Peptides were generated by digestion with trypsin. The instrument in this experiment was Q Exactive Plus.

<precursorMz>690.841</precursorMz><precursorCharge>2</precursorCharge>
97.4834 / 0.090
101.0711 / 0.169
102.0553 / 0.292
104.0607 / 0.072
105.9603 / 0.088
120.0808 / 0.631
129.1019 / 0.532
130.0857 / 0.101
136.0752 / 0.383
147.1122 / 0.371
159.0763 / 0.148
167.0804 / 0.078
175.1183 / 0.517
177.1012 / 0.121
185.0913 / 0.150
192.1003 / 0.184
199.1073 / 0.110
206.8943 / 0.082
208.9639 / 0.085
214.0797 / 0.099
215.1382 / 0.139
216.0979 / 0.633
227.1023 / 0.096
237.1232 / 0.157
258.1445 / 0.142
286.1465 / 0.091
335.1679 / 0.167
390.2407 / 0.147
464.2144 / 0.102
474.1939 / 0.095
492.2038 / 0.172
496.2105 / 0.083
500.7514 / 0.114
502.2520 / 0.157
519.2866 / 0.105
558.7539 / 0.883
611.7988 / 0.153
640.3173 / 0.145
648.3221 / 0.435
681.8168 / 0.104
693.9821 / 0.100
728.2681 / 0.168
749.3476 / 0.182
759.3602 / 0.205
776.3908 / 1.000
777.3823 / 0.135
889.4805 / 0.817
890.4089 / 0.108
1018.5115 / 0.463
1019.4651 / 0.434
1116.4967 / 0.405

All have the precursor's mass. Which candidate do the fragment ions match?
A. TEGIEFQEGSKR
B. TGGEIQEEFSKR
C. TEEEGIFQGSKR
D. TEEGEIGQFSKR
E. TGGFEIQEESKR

Chosen: E (TGGFEIQEESKR). Matched b and y ions stand at 3 for A, 6 for B, 3 for C, 3 for D and 12 for E.

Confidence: 99%
Interpreted peaks: 776.39 [y6] | 889.48 [y7] | 216.10 [b3] | 120.08 [Imm-F] | 175.12 [y1] | 1018.51 [y8] | 648.32 [y5] | 102.06 [Imm-E] | 759.36 [y6-NH3] | 492.20 [b5] | 101.07 [Imm-Q] | 502.25 [y4-NH3] | 611.80 [y10++] | 159.08 [b2] | 390.24 [y3] | 640.32 [y11++] | 500.75 [y8-H2O++] | 519.29 [y4] | 464.21 [a5] | 474.19 [b5-H2O]